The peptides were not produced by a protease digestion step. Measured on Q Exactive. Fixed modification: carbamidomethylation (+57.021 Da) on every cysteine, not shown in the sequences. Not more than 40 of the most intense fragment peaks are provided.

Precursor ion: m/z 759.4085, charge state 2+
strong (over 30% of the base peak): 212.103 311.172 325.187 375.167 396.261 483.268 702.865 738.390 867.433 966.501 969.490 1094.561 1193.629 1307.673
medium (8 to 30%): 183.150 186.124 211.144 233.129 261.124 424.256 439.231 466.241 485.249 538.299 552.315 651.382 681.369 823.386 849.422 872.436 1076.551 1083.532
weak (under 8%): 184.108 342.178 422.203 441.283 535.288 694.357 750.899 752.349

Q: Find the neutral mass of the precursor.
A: It is 1516.802 Da, since (m/z − 1.00728) × 2 gives that value.

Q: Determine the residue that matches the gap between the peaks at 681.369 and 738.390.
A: Gap of 57.021 observed, consistent with residue mass 57.021 for glycine (G).

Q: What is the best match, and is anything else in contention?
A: LPNVQVEGPTPNRP (confident)

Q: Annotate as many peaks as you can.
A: {"y4": 483.268, "y6": 681.369, "y7": 738.390, "y8": 867.433, "y9": 966.501, "y10": 1094.561, "y11": 1193.629, "y12": 1307.673, "y13++": 702.865, "b2": 211.144, "b3": 325.187, "b4": 424.256, "b5": 552.315, "b6": 651.382, "y4-NH3": 466.241, "y8-H2O": 849.422, "y10-H2O": 1076.551, "y13-NH3++": 694.357, "b5-NH3": 535.288, "a2": 183.150, "a4": 396.261, "precursor-NH3++": 750.899, "int. PN-CO": 184.108, "int. PN": 212.103, "int. PNV": 311.172, "int. NVQ": 342.178, "int. PNVQ": 439.231, "int. PNVQV": 538.299}

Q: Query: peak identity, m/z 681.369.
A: The ion at m/z 681.369 is y6, corresponding to the last 6 residues (PTPNRP), charge 1+.

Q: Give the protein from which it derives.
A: Cytokine receptor common subunit beta (Csf2rb, P26955, Mus musculus), residues 569 to 582.

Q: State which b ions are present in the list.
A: b2, b3, b4, b5 and b6.